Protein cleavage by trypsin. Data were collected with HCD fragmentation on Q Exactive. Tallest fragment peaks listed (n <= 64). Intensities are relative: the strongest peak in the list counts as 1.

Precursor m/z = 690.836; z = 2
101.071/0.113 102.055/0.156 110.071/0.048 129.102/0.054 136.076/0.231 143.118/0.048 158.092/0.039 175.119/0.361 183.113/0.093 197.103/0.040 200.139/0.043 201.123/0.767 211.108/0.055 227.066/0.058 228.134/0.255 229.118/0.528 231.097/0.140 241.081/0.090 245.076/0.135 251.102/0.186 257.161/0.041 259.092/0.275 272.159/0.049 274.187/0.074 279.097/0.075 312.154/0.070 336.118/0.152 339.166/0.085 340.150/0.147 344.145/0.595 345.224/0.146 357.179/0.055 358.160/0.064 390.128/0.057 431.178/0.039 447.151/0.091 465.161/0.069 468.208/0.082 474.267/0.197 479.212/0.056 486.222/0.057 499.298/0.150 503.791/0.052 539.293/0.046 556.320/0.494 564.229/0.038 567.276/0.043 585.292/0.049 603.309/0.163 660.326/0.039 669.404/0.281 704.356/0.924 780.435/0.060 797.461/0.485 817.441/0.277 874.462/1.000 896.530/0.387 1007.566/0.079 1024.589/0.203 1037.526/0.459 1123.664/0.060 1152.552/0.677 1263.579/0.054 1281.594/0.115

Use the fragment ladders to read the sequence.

With m/z 690.836 and charge 2+, the precursor has a neutral mass of 1379.657 Da.

Here is the y series, read from the C-terminus and starting from water plus a proton (19.018):
y1 175.119: +156.101 = R
y2 274.187: +99.068 = V
y3 345.224: +71.037 = A
y4 474.267: +129.043 = E
y5 603.309: +129.042 = E
y6 704.356: +101.047 = T
y7 817.441: +113.085 = L/I
y8 874.462: +57.021 = G
y9 1037.526: +163.064 = Y
y10 1152.552: +115.026 = D
y11 1281.594: +129.042 = E
Going from the last y ion to the whole peptide (MH+): 99.07 = V

For the b series, read from the N-terminus and start from a proton (1.007):
b2 229.118: +228.111 = a gap that could be D + L/I, or E + V, or M + P
b3 344.145: +115.027 = D
b5 564.229: +220.084 = a gap that could be G + Y

Sequence matched: VEDYGITEEAVR (theoretical mass 1379.657 Da). Telling L from I takes more than these masses.

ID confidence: secure, 99%
Fragment assignments:
ion	m/z
y8	874.462
y6	704.356
a2	201.123
y10	1152.552
b3	344.145
b2	229.118
y9	1037.526
y1	175.119
y7	817.441
EE internal	259.092
imm. Y	136.076
y4	474.267
DY-CO internal	251.102
y5	603.309
imm. E	102.055
DYG internal	336.118
y3	345.224
TE internal	231.097
ED internal	245.076
y11	1281.594
EE-H2O internal	241.081
DY internal	279.097
y2	274.187
EDYG internal	465.161
ED-H2O internal	227.066
b2-H2O	211.108
y11-H2O	1263.579
GIT internal	272.159
y2-NH3	257.161
TEEA internal	431.178
y1-NH3	158.092
b5	564.229